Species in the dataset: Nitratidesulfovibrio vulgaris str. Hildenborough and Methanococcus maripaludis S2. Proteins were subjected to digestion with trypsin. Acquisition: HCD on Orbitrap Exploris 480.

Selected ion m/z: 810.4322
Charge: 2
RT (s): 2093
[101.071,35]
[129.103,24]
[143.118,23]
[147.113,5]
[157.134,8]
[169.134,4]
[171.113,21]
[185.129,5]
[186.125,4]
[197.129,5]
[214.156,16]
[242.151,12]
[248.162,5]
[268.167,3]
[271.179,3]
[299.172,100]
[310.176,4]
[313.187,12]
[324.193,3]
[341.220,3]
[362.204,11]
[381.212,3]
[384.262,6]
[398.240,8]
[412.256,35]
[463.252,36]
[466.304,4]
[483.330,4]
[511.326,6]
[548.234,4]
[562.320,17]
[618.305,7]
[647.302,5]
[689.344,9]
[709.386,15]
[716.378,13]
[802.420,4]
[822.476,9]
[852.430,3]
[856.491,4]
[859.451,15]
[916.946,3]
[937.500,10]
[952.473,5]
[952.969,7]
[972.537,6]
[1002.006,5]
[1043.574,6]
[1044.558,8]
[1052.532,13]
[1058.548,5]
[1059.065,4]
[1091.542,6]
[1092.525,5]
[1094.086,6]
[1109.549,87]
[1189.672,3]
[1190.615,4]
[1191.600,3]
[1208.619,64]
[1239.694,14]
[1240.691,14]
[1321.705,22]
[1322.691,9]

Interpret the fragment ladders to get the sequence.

Precursor (2+) at m/z 810.4322: neutral mass 1618.850 Da.

y ions in order from the C-terminus, measured from water plus a proton (19.018):
y1 147.113: +128.095 = K
y2 248.162: +101.049 = T
y3 362.204: +114.042 = N
y4 463.252: +101.048 = T
y5 562.320: +99.068 = V
y6 709.386: +147.066 = F
y7 822.476: +113.090 = L/I
y8 937.500: +115.024 = D
y9 1052.532: +115.032 = D
y10 1109.549: +57.017 = G
y11 1208.619: +99.070 = V
y12 1321.705: +113.086 = L/I
The gap from the last y ion to the whole peptide (MH+) is 298.15, which corresponds to residues not identified by this step

b ladder, starting at 1.007 for a proton, read from the N-terminus:
b2 171.113: +170.106 = a gap, perhaps A + V, or G + L/I
b3 299.172: +128.059 = Q
b4 412.256: +113.084 = L/I
b5 511.326: +99.070 = V
b(n) 1058.548: +547.222 = residues not identified by this step

Sequence with mass gaps: [170.106]QLVGDDLFVTNTK. Read L as L or I.

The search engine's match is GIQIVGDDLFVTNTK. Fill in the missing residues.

170.106 Da is GI, whose residues add up to 170.106.
Whole peptide: calculated 1618.857 Da, measured 1618.850.

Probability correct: 0.90
Marked peaks: [(299.172, "b3"), (1109.549, "y10"), (1208.619, "y11"), (463.252, "y4"), (412.256, "b4"), (101.071, "imm. Q"), (129.103, "y1-H2O"), (143.118, "a2"), (1321.705, "y12"), (171.113, "b2"), (562.320, "y5"), (214.156, "int IQ-CO"), (709.386, "y6"), (1052.532, "y9"), (716.378, "y13-H2O(2+)"), (242.151, "int IQ"), (362.204, "y3"), (937.500, "y8"), (822.476, "y7"), (398.240, "int QIVG"), (511.326, "b5"), (384.262, "a4"), (1091.542, "y10-H2O"), (1058.548, "b10"), (1092.525, "y10-NH3"), (248.162, "y2"), (147.113, "y1"), (1190.615, "y11-H2O"), (483.330, "a5"), (271.179, "a3"), (341.220, "int QIV"), (1191.600, "y11-NH3")]
Further peaks fit a co-eluting peptide: KIADLSLDFGKPVALGIAGPGMTR/3 at m/z 809.79, with y6 618.305, y7 689.344, y9 859.451, y10 972.537, y11 1043.574, y13 1239.694